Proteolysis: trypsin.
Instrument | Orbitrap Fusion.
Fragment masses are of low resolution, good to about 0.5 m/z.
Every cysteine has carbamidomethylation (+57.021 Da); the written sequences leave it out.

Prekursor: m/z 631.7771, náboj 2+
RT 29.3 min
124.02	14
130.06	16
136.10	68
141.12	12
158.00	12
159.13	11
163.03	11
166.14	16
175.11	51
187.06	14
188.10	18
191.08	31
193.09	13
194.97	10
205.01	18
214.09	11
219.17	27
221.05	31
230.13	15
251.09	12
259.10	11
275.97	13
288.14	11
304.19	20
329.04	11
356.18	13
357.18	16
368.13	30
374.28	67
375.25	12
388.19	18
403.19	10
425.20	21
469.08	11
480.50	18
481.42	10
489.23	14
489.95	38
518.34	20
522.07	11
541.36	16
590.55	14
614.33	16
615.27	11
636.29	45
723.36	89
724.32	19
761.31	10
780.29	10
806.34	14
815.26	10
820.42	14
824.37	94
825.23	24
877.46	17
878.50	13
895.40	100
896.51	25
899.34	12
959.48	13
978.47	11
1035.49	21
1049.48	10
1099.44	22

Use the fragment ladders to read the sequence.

The neutral mass calculated from the precursor m/z 631.7771 and charge 2+ is 1261.540 Da.

y ions, from the C-terminus, starting at water plus a proton (19.018):
y1 175.11: +156.09 = R
y3 374.28: +199.17 = possibly A + K/Q
y4 489.23: +114.95 = D
y5 636.29: +147.06 = F
y6 723.36: +87.07 = S
y7 824.37: +101.01 = T
y8 895.40: +71.03 = A
y10 1099.44: +204.04 = possibly F + G, or G + M(+15.99)
Last y ion to whole peptide (MH+): 163.11 = Y

The b ions, taken from the N-terminus, build up from a proton (1.007):
b2 221.05: +220.04 = possibly G + Y
b3 368.13: +147.08 = tentatively F, or M(+15.99)

Across the two ladders, b 221.05 to the complement of y 1099.44: 56.94 = G

Result: YG{147.08}ATSFD{199.17}R, incomplete where a mass is shown.

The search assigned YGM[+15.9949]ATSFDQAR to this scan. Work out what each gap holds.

M[+15.9949] weighs 147.035, for the gap of 147.08.
QA weighs 199.096, for the gap of 199.17.
Total: 1261.540 Da calculated, 1261.540 Da from the precursor.

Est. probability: 99%
Peak labels:
  175.11 y1
  193.09 a2
  221.05 b2
  356.18 y3-H2O
  357.18 y3-NH3
  368.13 b3
  374.28 y3
  375.25 y3 isotope
  489.23 y4
  636.29 y5
  723.36 y6
  724.32 y6 isotope
  806.34 y7-H2O
  824.37 y7
  825.23 y7 isotope
  895.40 y8
  896.51 y8 isotope
  1099.44 y10